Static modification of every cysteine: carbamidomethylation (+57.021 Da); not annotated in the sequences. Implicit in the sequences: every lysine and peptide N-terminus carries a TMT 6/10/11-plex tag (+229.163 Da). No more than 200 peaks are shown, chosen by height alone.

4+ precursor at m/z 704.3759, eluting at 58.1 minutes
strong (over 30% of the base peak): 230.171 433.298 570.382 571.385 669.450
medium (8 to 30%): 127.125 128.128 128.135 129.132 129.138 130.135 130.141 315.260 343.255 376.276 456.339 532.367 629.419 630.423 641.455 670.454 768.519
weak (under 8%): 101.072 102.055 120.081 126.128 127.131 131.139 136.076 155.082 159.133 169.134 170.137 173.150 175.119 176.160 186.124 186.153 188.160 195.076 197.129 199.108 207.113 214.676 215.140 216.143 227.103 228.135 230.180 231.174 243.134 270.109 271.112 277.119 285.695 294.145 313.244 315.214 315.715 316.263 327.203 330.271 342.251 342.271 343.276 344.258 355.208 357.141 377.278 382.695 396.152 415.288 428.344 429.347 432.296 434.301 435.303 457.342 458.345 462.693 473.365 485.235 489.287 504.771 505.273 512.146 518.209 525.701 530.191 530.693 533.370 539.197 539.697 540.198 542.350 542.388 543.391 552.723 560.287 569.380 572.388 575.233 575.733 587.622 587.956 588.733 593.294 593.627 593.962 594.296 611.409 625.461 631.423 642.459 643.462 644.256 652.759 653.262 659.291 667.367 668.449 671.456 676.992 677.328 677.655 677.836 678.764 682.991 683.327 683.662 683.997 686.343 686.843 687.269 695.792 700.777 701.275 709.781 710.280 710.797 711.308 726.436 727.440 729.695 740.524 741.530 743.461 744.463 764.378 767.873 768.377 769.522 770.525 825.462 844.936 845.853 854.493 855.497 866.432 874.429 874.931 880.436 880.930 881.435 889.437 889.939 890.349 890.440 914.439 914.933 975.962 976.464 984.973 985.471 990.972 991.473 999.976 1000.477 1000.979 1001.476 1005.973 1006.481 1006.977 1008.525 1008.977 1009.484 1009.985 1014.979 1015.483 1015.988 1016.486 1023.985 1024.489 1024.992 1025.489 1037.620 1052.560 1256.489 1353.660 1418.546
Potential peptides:
#1 IINVVPGDSGVYSFEVQNPVGK with a calcium ion in place of two protons (+37.947 Da) (unlocalised) [90%]
Taxon: Mus musculus | Neutral mass: 2813.474 Da
Fragment matches:
b3 570.382
b4 669.450
y2 433.298
intact tag 230.171
b3 isotope 571.385
b1 343.255
y4 629.419
b2 456.339
b4 isotope 670.454
a4 641.455
reporter ion 129.132
reporter ion 128.128
a1 315.260
reporter ion 129.138
reporter ion 130.135
y1 376.276
reporter ion 128.135
b5 768.519
reporter ion 127.125
y3 532.367
reporter ion 130.141
y4 isotope 630.423
reporter ion 127.131
reporter ion 126.128
y2 isotope 434.301
reporter ion 131.139
b3 2nd isotope 572.388
VP-CO internal 169.134
a4 isotope 642.459
a3 542.388
y14++ isotope 889.939
b4 2nd isotope 671.456
b2 isotope 457.342
y5-NH3 726.436
y14++ 889.437
PGD internal 270.109
b1 isotope 344.258
y17++ isotope 1024.489
y17-H2O++ isotope 1015.483
b5 isotope 769.522
y17-H2O++ 1014.979
y5 743.461
intact tag isotope 231.174
y14++ 2nd isotope 890.440
IN internal 228.135
y17++ 1023.985
imm. Y 136.076
y17++ 2nd isotope 1024.992
y17-H2O++ 2nd isotope 1015.988
y3 isotope 533.370
y14-NH3++ 880.930
y4++ 315.214
y5-NH3 isotope 727.440
a3 isotope 543.391
y17++ 3rd isotope 1025.489
a4 2nd isotope 643.462
y4 2nd isotope 631.423
y10++ 686.343
VP internal 197.129
imm. F 120.081
y14-H2O++ 880.436
y4-H2O 611.409
a1 isotope 316.263
a2 428.344
y6-NH3 854.493
y14-NH3++ isotope 881.435
y5 isotope 744.463
y17-H2O++ 3rd isotope 1016.486
PG internal 155.082
y8-H2O++ 560.287
b5 2nd isotope 770.525
y11++ 767.873
a5 740.524
y11++ isotope 768.377
PGDS internal 357.141
y4++ isotope 315.715
b8 1037.620
y1 isotope 377.278
a5 isotope 741.530
y6-NH3 isotope 855.497
PGD internal isotope 271.112
b2 2nd isotope 458.345
VP-CO internal isotope 170.137
y2 2nd isotope 435.303
INV internal 327.203
y10++ isotope 686.843
imm. Q 101.072
a2 isotope 429.347
y2-H2O 415.288
y10-H2O 1353.660

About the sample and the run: The sample material stems from Mus musculus. Conditions of this sample: strain: C57BL/6 background; material: tibialis anterior muscle; health: mixed: healthy and Duchenne muscular dystrophy models; time: 16 weeks of age; multiplexed genotypes: wild type, mdx, mdx52 (3 mice each); fraction: IEF fraction 38. Proteins were digested with trypsin. Measured on Q Exactive (HCD).